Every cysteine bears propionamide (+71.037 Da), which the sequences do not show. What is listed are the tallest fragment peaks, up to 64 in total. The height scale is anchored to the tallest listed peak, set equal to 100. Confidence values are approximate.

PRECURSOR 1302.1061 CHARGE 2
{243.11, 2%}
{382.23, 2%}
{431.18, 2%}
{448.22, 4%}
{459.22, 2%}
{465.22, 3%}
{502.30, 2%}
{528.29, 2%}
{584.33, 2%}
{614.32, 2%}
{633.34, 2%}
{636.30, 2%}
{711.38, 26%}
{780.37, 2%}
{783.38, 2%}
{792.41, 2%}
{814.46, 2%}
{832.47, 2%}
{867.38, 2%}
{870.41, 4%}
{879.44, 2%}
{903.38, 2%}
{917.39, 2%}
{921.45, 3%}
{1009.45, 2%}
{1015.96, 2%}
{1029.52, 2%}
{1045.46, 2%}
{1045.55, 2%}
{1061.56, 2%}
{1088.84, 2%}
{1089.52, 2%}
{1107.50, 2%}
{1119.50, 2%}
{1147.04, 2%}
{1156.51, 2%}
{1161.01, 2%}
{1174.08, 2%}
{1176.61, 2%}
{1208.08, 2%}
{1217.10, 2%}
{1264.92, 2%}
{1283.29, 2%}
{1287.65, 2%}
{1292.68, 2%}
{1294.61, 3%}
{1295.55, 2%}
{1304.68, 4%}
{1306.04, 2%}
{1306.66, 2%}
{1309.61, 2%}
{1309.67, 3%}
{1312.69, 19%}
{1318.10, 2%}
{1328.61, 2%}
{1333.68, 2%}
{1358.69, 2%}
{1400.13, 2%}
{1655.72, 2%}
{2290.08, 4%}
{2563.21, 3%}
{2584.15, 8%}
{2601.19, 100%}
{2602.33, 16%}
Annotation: 614.32 y5; 711.38 y6; 1156.51 b10; 780.37 y13-NH3^2; 1009.45 b9-H2O
Leading candidate: EGQNPVWSEEFVFDDLPPDINR [60%]; or DRWPEVSPEDTQSLSLSEESPSK [5%]; or anything else [35%]
The evidence is split between these peptides.
Observed mass: 2602.198 Da

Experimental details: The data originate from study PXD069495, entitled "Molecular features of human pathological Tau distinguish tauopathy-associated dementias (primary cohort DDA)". The sample was sourced from Homo sapiens. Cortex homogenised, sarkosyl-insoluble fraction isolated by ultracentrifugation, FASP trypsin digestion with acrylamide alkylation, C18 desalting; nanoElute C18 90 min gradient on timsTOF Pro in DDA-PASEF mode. Digested with trypsin. These spectra were measured on timsTOF Pro.